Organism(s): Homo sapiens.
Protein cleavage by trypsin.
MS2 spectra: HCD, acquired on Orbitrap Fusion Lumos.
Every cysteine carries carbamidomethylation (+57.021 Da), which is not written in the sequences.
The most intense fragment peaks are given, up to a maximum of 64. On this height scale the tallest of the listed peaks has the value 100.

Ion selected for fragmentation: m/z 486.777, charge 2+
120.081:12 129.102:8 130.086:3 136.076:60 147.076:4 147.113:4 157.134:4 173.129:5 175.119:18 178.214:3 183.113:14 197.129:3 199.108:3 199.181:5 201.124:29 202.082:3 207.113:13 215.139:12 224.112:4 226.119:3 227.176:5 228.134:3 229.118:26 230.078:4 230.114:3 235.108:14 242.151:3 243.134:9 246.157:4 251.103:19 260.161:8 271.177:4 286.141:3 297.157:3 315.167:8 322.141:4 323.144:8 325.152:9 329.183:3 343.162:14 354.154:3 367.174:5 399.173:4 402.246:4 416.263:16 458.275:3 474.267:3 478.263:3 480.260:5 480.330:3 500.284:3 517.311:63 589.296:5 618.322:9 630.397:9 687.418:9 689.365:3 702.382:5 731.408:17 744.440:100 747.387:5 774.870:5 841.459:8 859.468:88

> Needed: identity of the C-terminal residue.
R = arginine.

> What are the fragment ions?
175.119 = y1, 416.263 = y4, 517.311 = y5, 630.397 = y6, 687.418 = y7, 744.440 = y8, 859.468 = y9, 229.118 = b2, 286.141 = b3, 343.162 = b4, 271.177 = y2-NH3, 500.284 = y5-NH3, 841.459 = y9-H2O, 325.152 = b4-H2O, 201.124 = a2, 315.167 = a4, 478.263 = p-NH3++, 197.129 = int(IT-H2O), 215.139 = int(IT), 228.134 = int(GGI), 230.078 = int(DGG), 230.114 = int(TGA), 242.151 = int(GAL), 329.183 = int(GGIT)

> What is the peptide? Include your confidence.
IDGGITGALR (99%)